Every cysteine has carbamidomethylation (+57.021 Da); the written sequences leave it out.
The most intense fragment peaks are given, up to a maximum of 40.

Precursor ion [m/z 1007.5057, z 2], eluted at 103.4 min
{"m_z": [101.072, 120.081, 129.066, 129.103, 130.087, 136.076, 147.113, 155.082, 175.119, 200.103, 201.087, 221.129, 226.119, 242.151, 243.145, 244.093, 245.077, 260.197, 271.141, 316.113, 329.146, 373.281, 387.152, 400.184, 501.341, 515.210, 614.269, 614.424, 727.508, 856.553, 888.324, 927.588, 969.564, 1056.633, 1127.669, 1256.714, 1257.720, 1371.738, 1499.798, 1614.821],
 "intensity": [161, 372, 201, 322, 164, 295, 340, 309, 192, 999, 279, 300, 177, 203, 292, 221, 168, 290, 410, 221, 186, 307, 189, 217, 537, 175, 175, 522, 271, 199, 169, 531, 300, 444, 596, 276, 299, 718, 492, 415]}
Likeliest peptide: GAAAEDGADEAEAEIIQLLK
Confidence: confident, 99%
PTMs: none | Calculated monoisotopic mass: 2012.9902 Da | Mass error: +3.3 ppm | Intensity explained: 81% | Neutral mass: 2012.997 Da
Annotation: b3 = 200.103, y12 = 1371.738, y10 = 1127.669, y4 = 501.341, y8 = 927.588, y5 = 614.424, y14 = 1499.798, y9 = 1056.633, y15 = 1614.821, b4 = 271.141, y1 = 147.113, y1-18 = 129.103, y3 = 373.281, y11 iso1 = 1257.720, a4 = 243.145, y2 = 260.197, int(AE) = 201.087, y11 = 1256.714, y6 = 727.508, int(DGA) = 244.093, int(AED) = 316.113, b5 = 400.184, int(IQ) = 242.151, b2 = 129.066, y7 = 856.553, int(AAED) = 387.152, b6 = 515.210, int(ED) = 245.077, y1-17 = 130.087, a2 = 101.072

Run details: Sample source (organism): Homo sapiens. Sample details: material: bladder tissue; method: LC-MS/MS, Q Exactive HF. The experiment used HCD for fragmentation.